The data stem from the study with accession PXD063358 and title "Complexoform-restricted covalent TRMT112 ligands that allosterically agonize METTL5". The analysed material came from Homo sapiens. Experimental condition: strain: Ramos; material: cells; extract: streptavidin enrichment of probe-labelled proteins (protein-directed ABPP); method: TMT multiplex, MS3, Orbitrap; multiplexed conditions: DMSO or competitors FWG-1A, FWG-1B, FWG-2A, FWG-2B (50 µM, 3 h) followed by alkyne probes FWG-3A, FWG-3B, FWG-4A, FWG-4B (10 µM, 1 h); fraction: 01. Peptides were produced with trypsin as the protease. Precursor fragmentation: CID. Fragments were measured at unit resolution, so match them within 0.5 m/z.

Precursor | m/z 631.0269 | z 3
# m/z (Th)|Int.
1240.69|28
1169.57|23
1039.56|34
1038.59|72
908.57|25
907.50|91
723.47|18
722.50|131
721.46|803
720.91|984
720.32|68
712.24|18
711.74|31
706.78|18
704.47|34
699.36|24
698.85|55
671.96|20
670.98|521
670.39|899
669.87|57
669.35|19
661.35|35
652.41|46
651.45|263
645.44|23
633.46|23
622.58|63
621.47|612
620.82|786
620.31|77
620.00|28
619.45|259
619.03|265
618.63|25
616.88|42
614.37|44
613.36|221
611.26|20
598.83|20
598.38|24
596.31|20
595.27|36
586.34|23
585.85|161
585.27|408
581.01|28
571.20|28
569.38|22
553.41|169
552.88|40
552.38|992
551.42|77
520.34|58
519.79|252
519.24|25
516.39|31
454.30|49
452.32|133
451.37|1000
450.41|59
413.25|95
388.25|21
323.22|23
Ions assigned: {"y1": 451.37, "y2": 552.38, "y3": 651.45, "y4": 722.50, "b3": 645.44, "b5": 907.50, "b5++": 454.30, "b6": 1038.59, "b6++": 519.79, "b7": 1169.57, "b7++": 585.27, "b8": 1240.69, "b8++": 620.82, "b9++": 670.39, "b10++": 720.91, "y3-H2O": 633.46, "y4-H2O": 704.47, "b9-H2O++": 661.35, "y1 M+1": 452.32, "y3 M+1": 652.41, "y4 M+1": 723.47, "b5 M+1": 908.57, "b6 M+1": 1039.56}
Ranked matches:
1. (+304.21)-LNIFDMMAVTK(+304.21) (confident, 99%)
Calculated monoisotopic mass: 1890.0604 Da | Error: -0.8 ppm | From protein: Small ribosomal subunit protein mS31 (MRPS31, Q92665) | Precursor neutral mass: 1890.059 Da